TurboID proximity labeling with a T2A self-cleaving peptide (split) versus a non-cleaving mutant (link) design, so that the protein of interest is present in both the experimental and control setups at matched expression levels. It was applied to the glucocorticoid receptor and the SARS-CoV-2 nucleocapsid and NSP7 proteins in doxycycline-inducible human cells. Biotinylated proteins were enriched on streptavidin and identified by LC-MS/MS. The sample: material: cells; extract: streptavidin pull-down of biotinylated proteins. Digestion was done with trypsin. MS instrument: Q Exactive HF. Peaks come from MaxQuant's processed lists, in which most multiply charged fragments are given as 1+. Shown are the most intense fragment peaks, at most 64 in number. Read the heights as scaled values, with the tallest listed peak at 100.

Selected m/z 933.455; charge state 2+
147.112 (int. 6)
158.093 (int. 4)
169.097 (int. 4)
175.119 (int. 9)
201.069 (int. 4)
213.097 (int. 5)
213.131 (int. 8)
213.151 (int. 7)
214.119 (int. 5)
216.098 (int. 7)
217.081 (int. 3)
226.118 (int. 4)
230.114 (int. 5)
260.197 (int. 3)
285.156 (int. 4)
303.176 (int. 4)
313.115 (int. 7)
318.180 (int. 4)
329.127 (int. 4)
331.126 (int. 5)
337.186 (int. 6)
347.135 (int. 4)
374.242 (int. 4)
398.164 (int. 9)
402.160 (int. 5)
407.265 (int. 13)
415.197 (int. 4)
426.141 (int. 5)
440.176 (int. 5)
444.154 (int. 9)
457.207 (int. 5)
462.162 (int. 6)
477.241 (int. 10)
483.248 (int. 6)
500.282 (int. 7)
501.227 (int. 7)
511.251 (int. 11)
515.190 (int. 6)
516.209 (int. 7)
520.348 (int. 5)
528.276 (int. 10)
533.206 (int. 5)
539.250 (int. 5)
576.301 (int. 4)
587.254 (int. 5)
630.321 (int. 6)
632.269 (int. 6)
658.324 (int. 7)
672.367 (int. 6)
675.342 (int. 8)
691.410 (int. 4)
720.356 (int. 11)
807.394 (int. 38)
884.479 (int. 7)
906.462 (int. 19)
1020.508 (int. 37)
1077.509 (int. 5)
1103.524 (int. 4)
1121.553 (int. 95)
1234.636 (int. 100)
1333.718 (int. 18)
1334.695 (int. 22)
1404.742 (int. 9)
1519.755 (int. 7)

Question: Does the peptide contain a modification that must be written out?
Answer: Modifications to report: none.

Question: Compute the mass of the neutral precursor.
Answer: It is 1864.895 Da, since (m/z − 1.00728) × 2 gives that value.

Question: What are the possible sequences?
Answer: MGGTDAVITNVSGSVSSAGR (very high, 99%)

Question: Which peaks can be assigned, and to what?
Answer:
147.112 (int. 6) [?]
158.093 (int. 4) [y1-NH3]
169.097 (int. 4) [?]
175.119 (int. 9) [y1]
201.069 (int. 4) [?]
213.097 (int. 5) [?]
213.131 (int. 8) [?]
213.151 (int. 7) [?]
214.119 (int. 5) [NV internal]
216.098 (int. 7) [TN internal]
217.081 (int. 3) [TD internal]
226.118 (int. 4) [?]
230.114 (int. 5) [?]
260.197 (int. 3) [?]
285.156 (int. 4) [?]
303.176 (int. 4) [y3]
313.115 (int. 7) [?]
318.180 (int. 4) [?]
329.127 (int. 4) [b4-H2O]
331.126 (int. 5) [GGTD internal]
337.186 (int. 6) [?]
347.135 (int. 4) [b4]
374.242 (int. 4) [?]
398.164 (int. 9) [?]
402.160 (int. 5) [?]
407.265 (int. 13) [?]
415.197 (int. 4) [?]
426.141 (int. 5) [?]
440.176 (int. 5) [?]
444.154 (int. 9) [b5-H2O]
457.207 (int. 5) [?]
462.162 (int. 6) [b5]
477.241 (int. 10) [y5]
483.248 (int. 6) [?]
500.282 (int. 7) [?]
501.227 (int. 7) [?]
511.251 (int. 11) [?]
515.190 (int. 6) [b6-H2O]
516.209 (int. 7) [?]
520.348 (int. 5) [?]
528.276 (int. 10) [?]
533.206 (int. 5) [b6]
539.250 (int. 5) [?]
576.301 (int. 4) [y6]
587.254 (int. 5) [?]
630.321 (int. 6) [?]
632.269 (int. 6) [b7]
658.324 (int. 7) [?]
672.367 (int. 6) [?]
675.342 (int. 8) [?]
691.410 (int. 4) [?]
720.356 (int. 11) [y8]
807.394 (int. 38) [y9]
884.479 (int. 7) [?]
906.462 (int. 19) [y10]
1020.508 (int. 37) [y11]
1077.509 (int. 5) [?]
1103.524 (int. 4) [y12-H2O]
1121.553 (int. 95) [y12]
1234.636 (int. 100) [y13]
1333.718 (int. 18) [y14]
1334.695 (int. 22) [?]
1404.742 (int. 9) [y15]
1519.755 (int. 7) [y16]

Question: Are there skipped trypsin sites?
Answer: The peptide contains none.

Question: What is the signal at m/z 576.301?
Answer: At m/z 576.301 the ion is y6, which denotes the last 6 residues (VSSAGR), charge 1+.

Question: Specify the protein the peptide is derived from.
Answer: BCL-6 corepressor (BCOR, Q6W2J9), residues 547 to 566.